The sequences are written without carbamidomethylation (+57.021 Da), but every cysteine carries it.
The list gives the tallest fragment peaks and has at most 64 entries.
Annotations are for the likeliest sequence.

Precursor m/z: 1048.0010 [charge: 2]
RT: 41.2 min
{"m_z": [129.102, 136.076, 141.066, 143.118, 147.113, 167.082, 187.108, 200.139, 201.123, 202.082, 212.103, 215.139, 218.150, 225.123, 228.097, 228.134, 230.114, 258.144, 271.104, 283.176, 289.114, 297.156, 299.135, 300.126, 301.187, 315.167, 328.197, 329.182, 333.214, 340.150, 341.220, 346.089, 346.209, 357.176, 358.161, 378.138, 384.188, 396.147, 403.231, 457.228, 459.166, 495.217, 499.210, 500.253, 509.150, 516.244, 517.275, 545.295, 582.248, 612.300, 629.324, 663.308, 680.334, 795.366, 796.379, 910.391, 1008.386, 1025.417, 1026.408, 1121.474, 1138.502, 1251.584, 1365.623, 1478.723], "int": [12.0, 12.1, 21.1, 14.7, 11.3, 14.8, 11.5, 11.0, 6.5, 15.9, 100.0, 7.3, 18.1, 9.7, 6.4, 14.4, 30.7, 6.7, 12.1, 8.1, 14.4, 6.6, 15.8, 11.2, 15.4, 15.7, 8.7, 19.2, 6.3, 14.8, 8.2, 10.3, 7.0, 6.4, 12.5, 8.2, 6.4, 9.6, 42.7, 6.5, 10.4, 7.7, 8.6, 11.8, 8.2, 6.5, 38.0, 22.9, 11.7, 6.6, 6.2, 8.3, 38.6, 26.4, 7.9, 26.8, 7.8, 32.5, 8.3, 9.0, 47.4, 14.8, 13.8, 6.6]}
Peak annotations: 147.113 y1 +K; 218.150 y2 +A; 346.209 y3 +Q; 403.231 y4 +G; 517.275 y5 +N; 680.334 y6 +Y; 795.366 y7 +D; 910.391 y8 +D; 1025.417 y9 +D; 1138.502 y10 +L; 1251.584 y11 +I; 1365.623 y12 +N; 1478.723 y13 +L; 230.114 b3 +GTA; 329.182 b4 +V; 129.102 y1-H2O; 200.139 y2-H2O; 201.123 y2-NH3; 328.197 y3-H2O; 663.308 y6-NH3; 1008.386 y9-NH3; 1121.474 y10-NH3; 141.066 b2-H2O; 212.103 b3-H2O; 301.187 a4; 187.108 int(VS); 202.082 int(SN); 228.134 int(LN); 258.144 int(AVS); 271.104 int(SNS-H2O); 289.114 int(SNS); 297.156 int(NSL-H2O); 315.167 int(NSL); 341.220 int(LNI); 346.089 int(DDD); 457.228 int(ILDD); 509.150 int(DDDY); 136.076 Y immonium
Sequences that fit:
* GTAVSNSLNILDDDYNGQAK, 99%
Theoretical neutral mass: 2093.9865 Da
Precursor error: +0.4 ppm
Share of listed intensity explained: 73%
Order not shown by the fragments: G1-A3, S5-S7

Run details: Experimental condition: run type: standard. Fragmentation = HCD. Material: synthetic peptides.